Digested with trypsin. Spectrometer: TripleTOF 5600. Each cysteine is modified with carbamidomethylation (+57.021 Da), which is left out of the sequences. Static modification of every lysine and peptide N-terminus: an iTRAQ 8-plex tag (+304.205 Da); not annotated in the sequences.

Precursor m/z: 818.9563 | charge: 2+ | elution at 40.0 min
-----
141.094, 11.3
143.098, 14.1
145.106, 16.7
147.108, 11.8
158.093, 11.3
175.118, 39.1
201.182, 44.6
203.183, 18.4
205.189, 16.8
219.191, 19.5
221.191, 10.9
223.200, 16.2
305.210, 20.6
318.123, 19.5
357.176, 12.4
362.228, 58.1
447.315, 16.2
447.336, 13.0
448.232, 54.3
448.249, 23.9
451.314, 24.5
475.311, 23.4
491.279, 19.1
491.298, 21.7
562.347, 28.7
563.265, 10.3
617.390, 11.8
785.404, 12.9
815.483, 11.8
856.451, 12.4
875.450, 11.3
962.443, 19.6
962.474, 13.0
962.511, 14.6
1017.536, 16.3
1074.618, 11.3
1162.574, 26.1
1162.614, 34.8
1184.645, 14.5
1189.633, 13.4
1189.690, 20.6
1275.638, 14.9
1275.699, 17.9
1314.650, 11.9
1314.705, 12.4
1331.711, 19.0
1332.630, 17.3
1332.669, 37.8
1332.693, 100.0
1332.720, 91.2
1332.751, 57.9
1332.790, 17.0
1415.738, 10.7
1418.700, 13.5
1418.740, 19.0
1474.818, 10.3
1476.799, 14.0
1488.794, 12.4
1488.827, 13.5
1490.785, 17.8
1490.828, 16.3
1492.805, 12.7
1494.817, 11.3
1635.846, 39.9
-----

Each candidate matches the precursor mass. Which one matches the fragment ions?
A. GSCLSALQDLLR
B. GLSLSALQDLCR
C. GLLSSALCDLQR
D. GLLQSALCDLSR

B.

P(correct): 99%
Fragment ions:
y1-NH3	158.093
y1	175.118
intact tag	305.210
y2-NH3	318.123
internal LQD	357.176
b1	362.228
a2	447.315
y3	448.232
b2	475.311
b3	562.347
y4	563.265
b6-H2O	815.483
y7	875.450
y8	962.474
y10	1162.574
b9	1189.690